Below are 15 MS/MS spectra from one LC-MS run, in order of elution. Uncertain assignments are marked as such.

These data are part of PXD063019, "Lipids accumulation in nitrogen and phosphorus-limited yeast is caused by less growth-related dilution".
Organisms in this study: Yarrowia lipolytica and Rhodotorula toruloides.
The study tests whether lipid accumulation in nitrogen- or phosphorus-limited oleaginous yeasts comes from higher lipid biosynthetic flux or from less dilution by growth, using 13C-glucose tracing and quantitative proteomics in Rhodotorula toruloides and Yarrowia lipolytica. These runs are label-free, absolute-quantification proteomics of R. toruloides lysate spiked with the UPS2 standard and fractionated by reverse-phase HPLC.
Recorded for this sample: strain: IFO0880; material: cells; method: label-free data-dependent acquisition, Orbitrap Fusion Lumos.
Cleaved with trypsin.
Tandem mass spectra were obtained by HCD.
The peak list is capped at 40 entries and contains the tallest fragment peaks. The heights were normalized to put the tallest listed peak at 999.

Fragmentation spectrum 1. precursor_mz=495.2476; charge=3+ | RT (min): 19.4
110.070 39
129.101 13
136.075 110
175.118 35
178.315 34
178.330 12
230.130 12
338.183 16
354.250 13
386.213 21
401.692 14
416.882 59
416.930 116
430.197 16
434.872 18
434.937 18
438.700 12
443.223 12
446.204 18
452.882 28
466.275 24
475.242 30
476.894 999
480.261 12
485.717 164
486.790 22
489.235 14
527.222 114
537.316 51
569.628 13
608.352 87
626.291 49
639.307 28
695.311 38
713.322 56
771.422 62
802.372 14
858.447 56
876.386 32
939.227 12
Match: RD[Dehydrated]GSEVSYAAYRK 0.40; alternatively RDGS[Dehydrated]EVSYAAYRK 0.30; alternatively RDGSE[Dehydrated]VSYAAYRK 0.20
Localization is not certain.
Interpreted peaks, assuming the first:
  129.101 y(1)-H2O
  136.075 imm Y
  386.213 y(6)++
  438.700 b(8)++
  466.275 y(3)
  527.222 b(5)
  537.316 y(4)
  608.352 y(5)
  626.291 b(6)
  695.311 b(7)-H2O
  713.322 b(7)
  771.422 y(6)
  858.447 y(7)
  876.386 b(8)

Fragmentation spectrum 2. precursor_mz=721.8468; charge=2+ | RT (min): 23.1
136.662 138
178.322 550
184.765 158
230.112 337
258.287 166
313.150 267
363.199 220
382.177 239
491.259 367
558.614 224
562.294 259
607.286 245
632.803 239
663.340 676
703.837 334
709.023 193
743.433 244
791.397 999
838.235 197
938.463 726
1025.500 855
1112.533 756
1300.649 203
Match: AASTSSFQTAQTSR 0.99
Modified residues: none | Theoretical neutral mass: 1441.6797 Da | Share of listed intensity explained: 66% | Cleavages seen: 9 of 13
Interpreted peaks:
  230.112 b(3)
  313.150 b(4)-H2O
  363.199 y(3)
  491.259 y(4)
  562.294 y(5)
  607.286 y(11)++
  663.340 y(6)
  791.397 y(7)
  938.463 y(8)
  1025.500 y(9)
  1112.533 y(10)

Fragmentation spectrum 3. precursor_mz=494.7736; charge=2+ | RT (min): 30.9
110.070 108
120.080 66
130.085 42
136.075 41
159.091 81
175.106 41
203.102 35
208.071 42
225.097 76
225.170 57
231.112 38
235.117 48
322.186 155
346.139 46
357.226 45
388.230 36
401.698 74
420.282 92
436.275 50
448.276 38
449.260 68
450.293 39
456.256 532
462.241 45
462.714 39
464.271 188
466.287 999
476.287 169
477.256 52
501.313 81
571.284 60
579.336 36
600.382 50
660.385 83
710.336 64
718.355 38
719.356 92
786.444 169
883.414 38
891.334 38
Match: TTGEVLAAAR 0.80; alternatively something else 0.20
Interpreted peaks:
  175.106 a(2)
  203.102 b(2)
  388.230 y(4)
  501.313 y(5)
  600.382 y(6)
  786.444 y(8)

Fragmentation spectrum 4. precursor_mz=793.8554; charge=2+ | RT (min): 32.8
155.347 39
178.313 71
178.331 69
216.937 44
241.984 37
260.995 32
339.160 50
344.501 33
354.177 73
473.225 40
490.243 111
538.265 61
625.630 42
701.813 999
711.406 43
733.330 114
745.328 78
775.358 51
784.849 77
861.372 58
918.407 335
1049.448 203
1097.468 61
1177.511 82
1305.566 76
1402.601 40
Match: PSPGAQMGGAGGEPSMR 0.99
Modified residues: none | Theoretical neutral mass: 1585.6977 Da | Share of listed intensity explained: 78% | Cleavages seen: 8 of 16
Interpreted peaks:
  354.177 int(PGAQ)
  490.243 y(4)
  538.265 b(6)
  701.813 y(15)++
  733.330 y(7)
  745.328 y(16)++
  784.849 parent-H2O++
  918.407 y(10)
  1049.448 y(11)
  1097.468 b(13)
  1177.511 y(12)
  1305.566 y(14)

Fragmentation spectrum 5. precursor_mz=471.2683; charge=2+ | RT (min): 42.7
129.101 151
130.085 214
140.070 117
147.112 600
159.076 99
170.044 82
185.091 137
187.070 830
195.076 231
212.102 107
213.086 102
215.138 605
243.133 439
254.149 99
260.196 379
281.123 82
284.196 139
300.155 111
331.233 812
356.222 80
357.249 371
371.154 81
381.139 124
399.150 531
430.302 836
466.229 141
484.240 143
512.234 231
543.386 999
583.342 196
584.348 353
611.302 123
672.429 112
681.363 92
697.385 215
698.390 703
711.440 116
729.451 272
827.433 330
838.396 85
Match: ET[Dehydrated]GEIVALK 0.60; alternatively E[Dehydrated]TGEIVALK 0.25
Localization is not certain.
Interpreted peaks, assuming the first:
  129.101 y(1)-H2O
  130.085 y(1)-NH3
  147.112 y(1)
  159.076 int(GE-CO)
  185.091 a(2)
  187.070 int(GE)
  195.076 b(2)-H2O
  213.086 b(2)
  215.138 int(EI-CO)
  243.133 int(EI)
  260.196 y(2)
  284.196 int(IVA)
  300.155 int(GEI)
  331.233 y(3)
  356.222 y(7)-H2O++
  371.154 a(4)
  381.139 b(4)-H2O
  399.150 b(4)
  430.302 y(4)
  484.240 a(5)
  512.234 b(5)
  543.386 y(5)
  611.302 b(6)
  672.429 y(6)
  711.440 y(7)-H2O
  729.451 y(7)

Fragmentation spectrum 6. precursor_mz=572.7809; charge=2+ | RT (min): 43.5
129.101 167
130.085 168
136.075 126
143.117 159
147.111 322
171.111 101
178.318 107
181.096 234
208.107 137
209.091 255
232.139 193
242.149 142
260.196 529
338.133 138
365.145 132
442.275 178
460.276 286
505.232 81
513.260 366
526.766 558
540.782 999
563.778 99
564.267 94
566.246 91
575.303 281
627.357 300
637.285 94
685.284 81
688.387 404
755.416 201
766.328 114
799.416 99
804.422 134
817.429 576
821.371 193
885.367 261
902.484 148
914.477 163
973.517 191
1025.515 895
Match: M[Oxidation]T[Dehydrated]PELDAEIK 0.90
Modified residues: oxidation on M1 and dehydration on T2 | Theoretical neutral mass: 1143.5482 Da | Share of listed intensity explained: 48% | Cleavages seen: 7 of 9
Interpreted peaks:
  129.101 y(1)-H2O
  130.085 y(1)-NH3
  147.111 y(1)
  260.196 y(2)
  460.276 y(4)
  540.782 parent-CH4SO++
  563.778 parent-H2O++
  564.267 parent-NH3++
  575.303 y(5)
  685.284 b(6)
  688.387 y(6)
  799.416 y(7)-H2O
  817.429 y(7)
  821.371 b(8)-CH4SO
  885.367 b(8)
  914.477 y(8)

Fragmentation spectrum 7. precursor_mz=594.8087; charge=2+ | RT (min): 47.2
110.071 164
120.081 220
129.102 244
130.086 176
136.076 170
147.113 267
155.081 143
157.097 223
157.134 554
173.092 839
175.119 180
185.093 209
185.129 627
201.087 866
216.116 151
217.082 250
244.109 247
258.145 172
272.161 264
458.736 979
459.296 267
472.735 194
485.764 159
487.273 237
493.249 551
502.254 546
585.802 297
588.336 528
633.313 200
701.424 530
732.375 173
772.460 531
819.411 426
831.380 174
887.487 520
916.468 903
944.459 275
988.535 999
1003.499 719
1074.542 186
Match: AQ[Deamidated]TDALEALQK 0.98
Modified residues: deamidation on Q2 | Theoretical neutral mass: 1187.6034 Da | Share of listed intensity explained: 51% | Cleavages seen: 7 of 10
Interpreted peaks:
  129.102 y(1)-H2O
  130.086 y(1)-NH3
  147.113 y(1)
  157.134 int(AL-CO)
  173.092 a(2)
  185.129 int(AL)
  201.087 b(2)
  217.082 int(TD)
  258.145 y(2)-NH3
  459.296 y(4)
  485.764 y(9)-H2O++
  585.802 parent-H2O++
  588.336 y(5)
  701.424 y(6)
  772.460 y(7)
  887.487 y(8)
  988.535 y(9)

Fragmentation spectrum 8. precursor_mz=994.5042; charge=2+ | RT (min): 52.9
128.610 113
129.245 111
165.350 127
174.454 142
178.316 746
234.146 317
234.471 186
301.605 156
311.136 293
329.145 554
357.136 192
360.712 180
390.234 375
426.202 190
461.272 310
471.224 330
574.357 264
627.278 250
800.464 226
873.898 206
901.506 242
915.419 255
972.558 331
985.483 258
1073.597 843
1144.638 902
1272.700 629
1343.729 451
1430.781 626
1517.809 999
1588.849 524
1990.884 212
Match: AQ[Deamidated]QAASSAQATAQQALAGVSK 0.85; alternatively AQQ[Deamidated]AASSAQATAQQALAGVSK 0.10
Localization is not certain.
Modified residues: deamidation on Q2 | Theoretical neutral mass: 1986.9970 Da | Share of listed intensity explained: 76% | Cleavages seen: 14 of 20
Interpreted peaks, assuming the first:
  234.146 y(2)
  311.136 b(3)-H2O
  329.145 b(3)
  390.234 y(4)
  461.272 y(5)
  471.224 b(5)
  574.357 y(6)
  627.278 b(7)-H2O
  901.506 y(9)
  915.419 b(10)
  972.558 y(10)
  985.483 parent-H2O++
  1073.597 y(11)
  1144.638 y(12)
  1272.700 y(13)
  1343.729 y(14)
  1430.781 y(15)
  1517.809 y(16)
  1588.849 y(17)

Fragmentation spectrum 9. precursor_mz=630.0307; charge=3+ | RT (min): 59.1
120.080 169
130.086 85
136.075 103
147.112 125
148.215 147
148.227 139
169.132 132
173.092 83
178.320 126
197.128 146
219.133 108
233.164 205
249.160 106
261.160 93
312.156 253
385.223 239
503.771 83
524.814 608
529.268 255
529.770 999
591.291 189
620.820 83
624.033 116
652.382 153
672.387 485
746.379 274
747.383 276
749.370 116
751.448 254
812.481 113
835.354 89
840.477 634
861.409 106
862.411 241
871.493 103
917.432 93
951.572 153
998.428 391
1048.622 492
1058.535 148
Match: IRPASFPAPSLVAHSPLK 0.90
Modified residues: none | Theoretical neutral mass: 1887.0731 Da | Share of listed intensity explained: 43% | Cleavages seen: 7 of 17
Interpreted peaks:
  120.080 imm F
  130.086 y(1)-NH3
  147.112 y(1)
  385.223 b(7)++
  524.814 y(10)++
  624.033 parent-H2O+++
  652.382 y(6)
  672.387 b(6)
  751.448 y(7)
  812.481 a(8)
  840.477 b(8)
  871.493 b(17)++
  951.572 y(9)
  1048.622 y(10)

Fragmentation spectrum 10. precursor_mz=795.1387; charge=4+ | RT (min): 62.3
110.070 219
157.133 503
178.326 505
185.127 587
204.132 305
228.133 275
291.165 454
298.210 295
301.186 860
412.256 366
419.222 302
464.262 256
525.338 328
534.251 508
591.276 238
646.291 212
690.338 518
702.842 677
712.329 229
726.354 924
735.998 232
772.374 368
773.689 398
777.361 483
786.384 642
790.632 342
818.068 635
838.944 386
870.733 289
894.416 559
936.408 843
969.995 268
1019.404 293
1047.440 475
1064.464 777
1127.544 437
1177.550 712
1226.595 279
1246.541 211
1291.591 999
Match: HGVVAFDPTGEQ[Deamidated]FDPNRHEALYQAPVPGK 0.85; alternatively something else 0.15
Modified residues: deamidation on Q12 | Theoretical neutral mass: 3176.5316 Da | Share of listed intensity explained: 36% | Cleavages seen: 12 of 28
Interpreted peaks:
  110.070 imm H
  204.132 y(2)
  301.186 y(3)
  464.262 b(5)
  712.329 b(19)+++
  726.354 b(7)
  735.998 b(20)+++
  773.689 b(21)+++
  790.632 parent-H2O++++
  818.068 y(22)+++
  838.944 y(15)++
  870.733 b(23)+++
  894.416 b(24)+++
  969.995 y(17)++
  1127.544 y(20)++
  1226.595 y(22)++

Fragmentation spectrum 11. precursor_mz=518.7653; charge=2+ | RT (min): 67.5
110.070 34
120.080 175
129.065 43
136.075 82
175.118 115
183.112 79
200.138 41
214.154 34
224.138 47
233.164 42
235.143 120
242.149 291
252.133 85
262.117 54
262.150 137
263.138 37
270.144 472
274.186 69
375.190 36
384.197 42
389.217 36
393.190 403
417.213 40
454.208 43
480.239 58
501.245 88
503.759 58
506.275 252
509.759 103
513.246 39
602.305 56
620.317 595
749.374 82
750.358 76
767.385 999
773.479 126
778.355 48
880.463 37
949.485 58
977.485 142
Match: SS[Dehydrated]LFNIMSR 0.75; alternatively S[Dehydrated]SLFNIMSR 0.15
Localization is not certain.
Interpreted peaks, assuming the first:
  120.080 imm F
  129.065 a(2)
  175.118 y(1)
  183.112 int(S[Dehydrated]L)
  242.149 a(3)
  252.133 b(3)-H2O
  262.117 int(FN)
  262.150 y(2)
  270.144 b(3)
  375.190 y(6)-H2O++
  384.197 y(6)++
  389.217 a(4)
  393.190 y(3)
  417.213 b(4)
  506.275 y(4)
  509.759 parent-H2O++
  513.246 b(5)-H2O
  602.305 y(5)-H2O
  620.317 y(5)
  749.374 y(6)-H2O
  750.358 y(6)-NH3
  767.385 y(6)
  880.463 y(7)
  949.485 y(8)

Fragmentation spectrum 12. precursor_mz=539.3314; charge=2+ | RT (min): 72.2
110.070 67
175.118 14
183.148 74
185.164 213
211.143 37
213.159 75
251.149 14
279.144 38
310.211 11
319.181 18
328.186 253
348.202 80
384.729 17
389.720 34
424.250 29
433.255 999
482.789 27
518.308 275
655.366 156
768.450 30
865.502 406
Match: LVPIHPFVR 0.99
Modified residues: none | Theoretical neutral mass: 1076.6495 Da | Share of listed intensity explained: 96% | Cleavages seen: 6 of 8
Interpreted peaks:
  110.070 imm H
  175.118 y(1)
  183.148 int(PI-CO)
  185.164 a(2)
  211.143 int(PI)
  213.159 b(2)
  251.149 int(IH)
  310.211 b(3)
  328.186 y(5)++
  348.202 int(PIH)
  384.729 y(6)++
  433.255 y(7)++
  482.789 y(8)++
  518.308 y(4)
  655.366 y(5)
  768.450 y(6)
  865.502 y(7)

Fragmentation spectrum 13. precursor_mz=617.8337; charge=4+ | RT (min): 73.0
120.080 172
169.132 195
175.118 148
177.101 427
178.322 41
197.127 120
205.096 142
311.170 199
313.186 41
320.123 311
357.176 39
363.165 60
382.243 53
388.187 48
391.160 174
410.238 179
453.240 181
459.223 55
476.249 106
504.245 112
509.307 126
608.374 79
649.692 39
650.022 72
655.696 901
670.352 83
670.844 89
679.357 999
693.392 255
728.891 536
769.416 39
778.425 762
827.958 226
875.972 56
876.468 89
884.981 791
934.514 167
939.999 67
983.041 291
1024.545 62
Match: GFDALPVNVVVPQTFNERPGRR 0.99
Modified residues: none | Theoretical neutral mass: 2467.3084 Da | Share of listed intensity explained: 94% | Cleavages seen: 11 of 21
Interpreted peaks:
  120.080 imm F
  169.132 int(PV-CO)
  175.118 y(1)
  177.101 a(2)
  197.127 int(PV)
  205.096 b(2)
  311.170 int(PVN)
  313.186 int(VNV)
  320.123 b(3)
  363.165 a(4)
  391.160 b(4)
  410.238 int(PVNV)
  453.240 y(11)+++
  476.249 a(5)
  504.245 b(5)
  509.307 int(PVNVV)
  608.374 int(PVNVVV)
  655.696 y(17)+++
  670.352 y(11)-H2O++
  670.844 y(11)-NH3++
  679.357 y(11)++
  693.392 y(18)+++
  728.891 y(12)++
  769.416 y(13)-H2O++
  778.425 y(13)++
  827.958 y(14)++
  875.972 y(15)-H2O++
  876.468 y(15)-NH3++
  884.981 y(15)++
  934.514 y(16)++
  983.041 y(17)++

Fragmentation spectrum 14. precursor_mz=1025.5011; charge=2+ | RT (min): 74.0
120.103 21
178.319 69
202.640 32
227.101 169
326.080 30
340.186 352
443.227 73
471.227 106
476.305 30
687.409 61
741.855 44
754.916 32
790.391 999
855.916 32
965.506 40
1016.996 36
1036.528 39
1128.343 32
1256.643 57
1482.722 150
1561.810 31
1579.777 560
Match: PELMPPEGYAYDNVSVLR 0.90
Modified residues: none | Theoretical neutral mass: 2048.9877 Da | Share of listed intensity explained: 88% | Cleavages seen: 8 of 17
Interpreted peaks:
  227.101 b(2)
  340.186 b(3)
  471.227 b(4)
  687.409 y(6)
  741.855 y(13)++
  790.391 y(14)++
  855.916 y(15)++
  965.506 y(8)
  1016.996 parent-NH3++
  1036.528 y(9)
  1256.643 y(11)
  1482.722 y(13)
  1579.777 y(14)

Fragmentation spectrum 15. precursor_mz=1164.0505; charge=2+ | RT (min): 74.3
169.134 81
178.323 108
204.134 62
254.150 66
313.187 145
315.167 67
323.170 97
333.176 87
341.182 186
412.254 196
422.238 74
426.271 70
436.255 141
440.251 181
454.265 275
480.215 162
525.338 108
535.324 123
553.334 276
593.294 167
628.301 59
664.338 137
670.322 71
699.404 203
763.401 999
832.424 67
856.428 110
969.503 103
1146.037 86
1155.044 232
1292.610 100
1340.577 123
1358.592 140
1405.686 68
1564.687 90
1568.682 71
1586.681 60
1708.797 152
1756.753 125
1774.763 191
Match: VSGPVIGMDLGTTNSC[Trioxidation]VALMEGK 0.35; alternatively something else 0.65
Interpreted peaks:
  204.134 y(2)
  254.150 int(GPV)
  313.187 a(4)
  315.167 y(3)-H2O
  323.170 b(4)-H2O
  333.176 y(3)
  341.182 b(4)
  412.254 a(5)
  422.238 b(5)-H2O
  440.251 b(5)
  525.338 a(6)
  535.324 b(6)-H2O
  553.334 b(6)
  856.428 b(9)
  969.503 b(10)
  1155.044 parent-H2O++
  1340.577 y(13)-H2O
  1358.592 y(13)
  1568.682 y(15)-H2O
  1756.753 y(17)-H2O
  1774.763 y(17)